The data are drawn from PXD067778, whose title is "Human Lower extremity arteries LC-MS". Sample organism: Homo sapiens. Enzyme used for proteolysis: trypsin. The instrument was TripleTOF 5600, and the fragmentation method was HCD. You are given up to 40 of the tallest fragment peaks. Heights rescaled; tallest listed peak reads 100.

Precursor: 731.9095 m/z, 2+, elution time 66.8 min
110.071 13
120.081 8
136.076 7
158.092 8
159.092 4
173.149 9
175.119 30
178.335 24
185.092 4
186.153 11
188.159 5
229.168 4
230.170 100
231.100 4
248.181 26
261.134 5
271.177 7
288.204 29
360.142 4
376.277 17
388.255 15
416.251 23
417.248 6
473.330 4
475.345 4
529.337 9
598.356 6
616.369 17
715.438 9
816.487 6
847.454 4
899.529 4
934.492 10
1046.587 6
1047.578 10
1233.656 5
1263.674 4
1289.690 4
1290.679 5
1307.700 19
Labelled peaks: 175.119 is y1, 288.204 is y2, 417.248 is y3, 847.454 is y7, 934.492 is y8, 1047.578 is y9, 416.251 is b1, 529.337 is b2, 616.369 is b3, 715.438 is b4, 816.487 is b5, 1046.587 is b7, 158.092 is y1-NH3, 271.177 is y2-NH3, 598.356 is b3-H2O, 899.529 is b6-H2O, 388.255 is a1, 231.100 is TE internal, 360.142 is TEE internal, 159.092 is immonium W, 230.170 is intact tag
Likeliest peptide: [TMT6plex]-WISVTTEEIR [99%]
Formula: C63[13C]4H108N15[15N]O20; Monoisotopic mass: 1461.8030 Da; Precursor error: +1.0 ppm; Bonds covered: 8 of 9; Protein: Titin (TTN, Q8WZ42); Location: 31798-31807; Taxon: Homo sapiens; Measured neutral mass: 1461.804 Da